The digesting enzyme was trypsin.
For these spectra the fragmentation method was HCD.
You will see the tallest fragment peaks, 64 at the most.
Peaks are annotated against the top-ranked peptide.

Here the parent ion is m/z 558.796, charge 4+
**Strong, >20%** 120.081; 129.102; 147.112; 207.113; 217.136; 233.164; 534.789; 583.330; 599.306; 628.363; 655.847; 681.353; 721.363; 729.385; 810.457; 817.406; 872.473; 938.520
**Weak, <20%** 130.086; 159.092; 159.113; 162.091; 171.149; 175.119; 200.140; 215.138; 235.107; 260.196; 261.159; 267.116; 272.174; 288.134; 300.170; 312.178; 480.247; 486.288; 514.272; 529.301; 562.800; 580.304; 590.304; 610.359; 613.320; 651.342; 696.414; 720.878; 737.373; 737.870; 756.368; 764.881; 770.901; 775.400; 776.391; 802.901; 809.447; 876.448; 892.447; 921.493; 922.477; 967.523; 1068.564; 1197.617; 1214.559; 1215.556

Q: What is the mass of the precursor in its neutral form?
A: Multiplying (m/z − 1.00728) by 4 gives a neutral mass of 2231.155 Da.

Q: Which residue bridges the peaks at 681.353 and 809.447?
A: gap=128.094; residue=lysine (K); residue mass=128.095

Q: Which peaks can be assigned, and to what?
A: {"120.08": "imm F", "129.10": "y1-H2O", "130.09": "y1-NH3", "147.11": "y1", "200.14": "b2", "529.30": "b5", "534.79": "y10^2+", "580.30": "y5", "590.30": "y11-H2O^2+", "599.31": "y11^2+", "610.36": "b6-H2O", "628.36": "b6", "655.85": "y12^2+", "681.35": "y6", "720.88": "y13-NH3^2+", "729.39": "y13^2+", "770.90": "y14-CH4SO^2+", "775.40": "b7", "802.90": "y14^2+", "809.45": "y7", "922.48": "b8", "967.52": "y9", "1068.56": "y10", "1197.62": "y11"}

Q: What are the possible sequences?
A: AKELSVM[+15.9949]FIETSAKTGYNVK
Certainty: firm
Alternative assignments: n/a